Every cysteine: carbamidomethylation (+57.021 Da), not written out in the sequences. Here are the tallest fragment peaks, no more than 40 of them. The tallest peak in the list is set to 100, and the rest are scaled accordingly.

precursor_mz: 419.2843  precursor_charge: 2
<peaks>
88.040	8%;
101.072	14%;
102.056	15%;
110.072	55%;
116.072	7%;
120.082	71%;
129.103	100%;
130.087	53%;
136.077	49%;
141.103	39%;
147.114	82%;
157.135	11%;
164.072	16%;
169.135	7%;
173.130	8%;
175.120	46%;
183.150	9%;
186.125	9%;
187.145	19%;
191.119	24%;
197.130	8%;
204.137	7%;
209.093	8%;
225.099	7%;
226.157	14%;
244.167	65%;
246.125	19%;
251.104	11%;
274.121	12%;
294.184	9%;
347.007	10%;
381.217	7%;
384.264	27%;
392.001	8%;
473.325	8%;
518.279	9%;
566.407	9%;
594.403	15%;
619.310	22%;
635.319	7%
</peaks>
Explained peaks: {"y1": 147.114, "y2": 244.167, "b2": 186.125, "b4": 384.264, "b6": 594.403, "y1-H2O": 129.103, "y1-NH3": 130.087, "y2-H2O": 226.157, "a6": 566.407}
ID: KGVVPIPK (fairly confident, 95%)
Modified residues: none
Formula: C40H72N10O9
Monoisotopic mass: 836.5484 Da
Share of listed intensity explained: 40%
Bond coverage: 4 of 7
From protein: NADP-dependent oxidoreductase domain-containing protein (A0A8R2M1B2)
Taxon: Bombyx mori
Observed mass: 836.554 Da
Peptide ends: one end was not made by the enzyme
Order not shown by the fragments: K1-G2, P5-I6

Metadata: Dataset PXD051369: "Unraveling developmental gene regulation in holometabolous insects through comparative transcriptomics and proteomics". Sample: Bombyx mori. Conditions of this sample: material: whole animal; time: egg, freshly laid (white); stage: egg. Digestion enzyme: trypsin. Instrument = Orbitrap Exploris 480; fragmentation = HCD.